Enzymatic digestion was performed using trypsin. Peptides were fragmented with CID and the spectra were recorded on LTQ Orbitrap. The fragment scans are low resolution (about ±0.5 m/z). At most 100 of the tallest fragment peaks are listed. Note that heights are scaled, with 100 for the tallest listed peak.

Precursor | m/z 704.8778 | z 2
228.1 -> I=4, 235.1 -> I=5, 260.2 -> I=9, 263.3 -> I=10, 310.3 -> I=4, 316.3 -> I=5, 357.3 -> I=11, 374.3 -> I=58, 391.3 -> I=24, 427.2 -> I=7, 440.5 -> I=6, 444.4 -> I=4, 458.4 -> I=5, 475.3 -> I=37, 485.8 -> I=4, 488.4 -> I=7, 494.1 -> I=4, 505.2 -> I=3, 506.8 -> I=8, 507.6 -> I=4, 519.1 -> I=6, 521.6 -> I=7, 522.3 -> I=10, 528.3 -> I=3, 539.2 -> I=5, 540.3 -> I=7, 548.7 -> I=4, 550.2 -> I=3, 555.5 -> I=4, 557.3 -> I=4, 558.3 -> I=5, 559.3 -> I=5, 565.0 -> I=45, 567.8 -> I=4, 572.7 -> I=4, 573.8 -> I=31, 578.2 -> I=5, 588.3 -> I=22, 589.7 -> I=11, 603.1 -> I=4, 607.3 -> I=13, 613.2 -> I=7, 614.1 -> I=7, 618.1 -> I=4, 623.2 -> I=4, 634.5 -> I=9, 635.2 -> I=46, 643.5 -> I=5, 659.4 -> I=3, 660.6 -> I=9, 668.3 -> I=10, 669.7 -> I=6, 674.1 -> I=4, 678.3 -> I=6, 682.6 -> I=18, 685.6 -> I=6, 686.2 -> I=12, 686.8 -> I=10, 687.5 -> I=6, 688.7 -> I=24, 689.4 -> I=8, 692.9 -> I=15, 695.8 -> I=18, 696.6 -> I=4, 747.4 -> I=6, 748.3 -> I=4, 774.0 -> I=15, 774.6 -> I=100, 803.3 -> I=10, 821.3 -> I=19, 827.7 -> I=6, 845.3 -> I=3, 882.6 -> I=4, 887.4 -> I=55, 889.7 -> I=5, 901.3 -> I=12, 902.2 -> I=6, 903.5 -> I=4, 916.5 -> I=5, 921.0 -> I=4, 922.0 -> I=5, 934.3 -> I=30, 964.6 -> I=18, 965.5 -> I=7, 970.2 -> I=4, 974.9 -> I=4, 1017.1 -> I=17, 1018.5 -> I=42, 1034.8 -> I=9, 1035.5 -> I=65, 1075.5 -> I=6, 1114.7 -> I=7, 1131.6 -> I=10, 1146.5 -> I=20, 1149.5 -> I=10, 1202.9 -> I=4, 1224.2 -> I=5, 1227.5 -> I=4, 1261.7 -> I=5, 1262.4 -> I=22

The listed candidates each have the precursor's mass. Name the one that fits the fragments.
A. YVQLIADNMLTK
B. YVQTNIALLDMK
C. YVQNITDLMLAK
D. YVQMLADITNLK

Answer: D
Totals of matched b and y ions: 9 for A, 10 for B, 9 for C and 20 for D.

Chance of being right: 99%
Annotated peaks: 235.1 (a2), 260.2 (y2), 357.3 (y3-NH3), 374.3 (y3), 391.3 (b3), 475.3 (y4), 494.1 (a4), 505.2 (b4-NH3), 522.3 (b4), 565.0 (y10-H2O 2+), 573.8 (y10 2+), 588.3 (y5), 607.3 (a5), 635.2 (b5), 689.4 (b6-NH3), 695.8 (precursor-H2O 2+), 774.6 (y7), 803.3 (b7-H2O), 821.3 (b7), 887.4 (y8), 916.5 (b8-H2O), 934.3 (b8), 1018.5 (y9), 1035.5 (b9), 1131.6 (b10-H2O), 1146.5 (y10), 1149.5 (b10), 1262.4 (b11)